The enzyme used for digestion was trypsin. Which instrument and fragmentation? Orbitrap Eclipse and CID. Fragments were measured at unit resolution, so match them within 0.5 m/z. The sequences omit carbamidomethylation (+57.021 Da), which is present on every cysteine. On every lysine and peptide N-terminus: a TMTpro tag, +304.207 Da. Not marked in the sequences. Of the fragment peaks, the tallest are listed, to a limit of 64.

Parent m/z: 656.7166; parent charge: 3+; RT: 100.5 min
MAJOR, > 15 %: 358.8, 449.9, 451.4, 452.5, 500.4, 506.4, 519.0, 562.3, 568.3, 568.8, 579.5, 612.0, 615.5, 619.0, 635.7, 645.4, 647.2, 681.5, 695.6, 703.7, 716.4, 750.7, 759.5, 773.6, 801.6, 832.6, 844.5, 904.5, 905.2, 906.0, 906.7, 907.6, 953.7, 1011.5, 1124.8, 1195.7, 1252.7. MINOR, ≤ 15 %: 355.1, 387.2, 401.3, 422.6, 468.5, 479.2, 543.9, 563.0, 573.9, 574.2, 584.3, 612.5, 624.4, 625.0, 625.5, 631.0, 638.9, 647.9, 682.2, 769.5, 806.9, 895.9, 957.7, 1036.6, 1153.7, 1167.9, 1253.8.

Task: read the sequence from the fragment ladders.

The precursor appears at m/z 656.7166 with charge 3+; its neutral mass is 1967.128 Da.

y ladder, read from the C-terminal end, beginning with water plus a proton (19.018):
y1 451.4: +432.4 = K(+304.21)
y2 579.5: +128.1 = Q
y3 716.4: +136.9 = H
y4 773.6: +57.2 = G
y5 844.5: +70.9 = A
y6 957.7: +113.2 = L/I
y8 1167.9: +210.2 = a gap that could be L/I + P
Gap from the last y ion to MH+: 800.2 = residues not identified by this step

b-ion ladder, read starting at the N-terminus, from a single proton (1.007):
b2 615.5: +614.5 = a gap that could be F + Y, or M(+15.99) + Y, after taking off the terminal +304.21
b3 801.6: +186.1 = W
b5 1011.5: +209.9 = a gap that could be L/I + P
b6 1124.8: +113.3 = L/I
b7 1195.7: +70.9 = A
b8 1252.7: +57.0 = G
What remains between the final b ion and the whole peptide (MH+, less water)? 697.4 = residues not identified by this step

Reading, N- to C-terminus: [614.5]W[209.9]LAGHQK (unresolved stretches are given as masses). Each L may be isoleucine.

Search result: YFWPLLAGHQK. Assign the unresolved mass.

(+304.21)-YF accounts for the 614.5 gap (calc. 614.339).
PL accounts for the 209.9 gap (calc. 210.137).
Peptide mass: 1967.128 Da (calculated).

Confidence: 0.99
Ion assignments: 358.8 (y3^2), 451.4 (y1), 452.5 (y1 iso1), 479.2 (y6^2), 506.4 (b5^2), 563.0 (b6^2), 579.5 (y2), 615.5 (b2), 695.6 (b9^2), 716.4 (y3), 759.5 (b10^2), 773.6 (y4), 801.6 (b3), 844.5 (y5), 957.7 (y6), 1011.5 (b5), 1124.8 (b6), 1167.9 (y8), 1195.7 (b7), 1252.7 (b8), 1253.8 (b8 iso1)